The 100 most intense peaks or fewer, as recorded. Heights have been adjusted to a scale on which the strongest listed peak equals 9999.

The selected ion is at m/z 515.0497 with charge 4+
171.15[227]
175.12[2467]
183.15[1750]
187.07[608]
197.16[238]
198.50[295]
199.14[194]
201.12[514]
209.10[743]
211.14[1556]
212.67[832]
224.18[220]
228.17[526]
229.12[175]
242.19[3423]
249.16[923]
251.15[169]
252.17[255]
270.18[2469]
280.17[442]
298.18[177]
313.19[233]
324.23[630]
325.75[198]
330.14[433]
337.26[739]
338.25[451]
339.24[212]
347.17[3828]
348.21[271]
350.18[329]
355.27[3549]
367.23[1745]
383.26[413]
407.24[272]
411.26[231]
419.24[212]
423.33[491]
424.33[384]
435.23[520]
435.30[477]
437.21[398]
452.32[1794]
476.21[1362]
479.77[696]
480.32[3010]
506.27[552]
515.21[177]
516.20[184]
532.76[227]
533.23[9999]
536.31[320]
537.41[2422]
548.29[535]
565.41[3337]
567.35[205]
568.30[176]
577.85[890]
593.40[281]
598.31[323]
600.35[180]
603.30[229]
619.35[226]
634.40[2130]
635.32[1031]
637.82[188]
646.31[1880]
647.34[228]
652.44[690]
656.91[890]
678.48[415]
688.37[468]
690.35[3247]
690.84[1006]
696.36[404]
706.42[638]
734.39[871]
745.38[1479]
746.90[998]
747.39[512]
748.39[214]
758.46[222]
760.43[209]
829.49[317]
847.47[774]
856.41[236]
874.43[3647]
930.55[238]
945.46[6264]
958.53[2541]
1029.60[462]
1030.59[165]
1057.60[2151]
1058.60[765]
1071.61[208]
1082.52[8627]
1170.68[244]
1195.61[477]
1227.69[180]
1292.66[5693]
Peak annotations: 175.12 y(1) +R; 347.17 y(3) +GD; 476.21 y(4) +E; 533.23 y(5) +G; 646.31 y(6) +L; 745.38 y(7) +V; 874.43 y(8) +E; 945.46 y(9) +A; 1082.52 y(10) +H; 1195.61 y(11) +L; 598.31 y(11)++; 1292.66 y(12) +P; 690.35 y(13)++ +S; 746.90 y(14)++ +I; 568.30 y(16)+++ +PI; 242.19 b(2) +IK; 355.27 b(3) +I; 452.32 b(4) +P; 565.41 b(5) +I; 678.48 b(6) +I; 383.26 b(7)++ +S; 656.91 b(12)++; 330.14 y(3)-NH3; 856.41 y(8)-H2O; 532.76 y(10)-H2O++; 637.82 y(12)-H2O++; 224.18 b(2)-H2O; 337.26 b(3)-H2O; 338.25 b(3)-NH3; 435.30 b(4)-NH3; 424.33 a(4); 537.41 a(5); 183.15 IP-CO internal; 187.07 GE internal; 201.12 IS internal; 209.10 HA internal; 211.14 IP internal; 229.12 EV internal; 251.15 LH internal; 270.18 VLG internal; 280.17 ISP-H2O internal; 298.18 ISP internal; 324.23 IPI internal; 339.24 KIP internal; 348.21 PLH internal; 411.26 PIIS internal; 435.23 SPLH internal; 437.21 HAEV internal; 548.29 PLHAE internal
Best match: IKIPIISPLHAEVLGEGDR (99%)
Modifications: none | Formula: C93H157N25O27 | Mass error: +0.8 ppm | Explained intensity: 73% | Precursor neutral mass: 2056.170 Da

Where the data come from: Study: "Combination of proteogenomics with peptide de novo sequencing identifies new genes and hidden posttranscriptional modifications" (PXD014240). Source species: Sordaria macrospora. The digestion used trypsin.